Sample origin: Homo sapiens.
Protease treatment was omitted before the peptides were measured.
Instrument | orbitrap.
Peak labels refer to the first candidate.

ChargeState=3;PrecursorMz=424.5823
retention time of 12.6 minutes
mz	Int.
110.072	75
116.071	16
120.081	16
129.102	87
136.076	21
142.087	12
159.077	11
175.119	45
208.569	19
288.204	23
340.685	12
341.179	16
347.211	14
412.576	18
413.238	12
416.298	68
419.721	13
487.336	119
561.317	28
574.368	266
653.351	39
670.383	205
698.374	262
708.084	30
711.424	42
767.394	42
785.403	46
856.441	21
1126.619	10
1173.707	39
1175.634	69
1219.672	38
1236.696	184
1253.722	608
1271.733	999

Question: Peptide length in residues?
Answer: Residues: 10.

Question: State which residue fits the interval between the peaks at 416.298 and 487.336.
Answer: gap=71.038; residue=alanine (A); residue mass=71.037

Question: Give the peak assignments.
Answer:
1271.733: parent
574.368: y5
698.374: b5
670.383: a5
487.336: y4
110.072: immonium H
416.298: y3
785.403: b6
175.119: y1
711.424: y6
767.394: b6-H2O
561.317: b4
288.204: y2
856.441: b7
120.081: immonium F
341.179: b5-NH3²⁺
347.211: y6-H2O²⁺
419.721: b7-H2O²⁺
340.685: b5-H2O²⁺
1126.619: y9-NH3

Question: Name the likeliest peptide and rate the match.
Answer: KRFEHSAKLR (0.99)

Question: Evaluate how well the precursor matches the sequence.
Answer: The calculated m/z is 424.5826, so the error is -0.6 ppm.